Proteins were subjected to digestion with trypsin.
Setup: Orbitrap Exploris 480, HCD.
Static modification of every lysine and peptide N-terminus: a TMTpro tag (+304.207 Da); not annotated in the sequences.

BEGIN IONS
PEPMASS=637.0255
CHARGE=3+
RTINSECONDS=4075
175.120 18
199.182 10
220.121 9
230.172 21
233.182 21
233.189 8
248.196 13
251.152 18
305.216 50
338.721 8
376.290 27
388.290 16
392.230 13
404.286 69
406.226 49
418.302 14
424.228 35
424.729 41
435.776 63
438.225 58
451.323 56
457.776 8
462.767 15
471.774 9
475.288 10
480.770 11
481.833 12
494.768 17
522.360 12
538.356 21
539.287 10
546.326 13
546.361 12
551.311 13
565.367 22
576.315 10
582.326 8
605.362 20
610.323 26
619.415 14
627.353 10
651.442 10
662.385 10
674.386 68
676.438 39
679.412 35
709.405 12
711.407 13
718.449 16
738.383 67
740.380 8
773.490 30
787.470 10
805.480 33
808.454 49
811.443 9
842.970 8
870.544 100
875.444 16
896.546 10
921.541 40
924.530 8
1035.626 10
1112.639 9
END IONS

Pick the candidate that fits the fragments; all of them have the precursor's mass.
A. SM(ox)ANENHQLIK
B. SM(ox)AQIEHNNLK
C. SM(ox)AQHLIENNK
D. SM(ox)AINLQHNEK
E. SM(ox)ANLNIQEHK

Best fit: C
The b and y ions that match come to 3 for A, 4 for B, 12 for C, 3 for D and 3 for E.

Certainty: 0.99
Ion assignments:
305.216,cleaved tag
438.225,b5++
451.323,y1
475.288,b2-CH4SO
494.768,b6++
539.287,b2
546.326,b3-CH4SO
551.311,b7++
565.367,y2
582.326,a3
610.323,b3
662.385,y3-NH3
674.386,b4-CH4SO
679.412,y3
738.383,b4
808.454,y4
811.443,b5-CH4SO
875.444,b5
921.541,y5
924.530,b6-CH4SO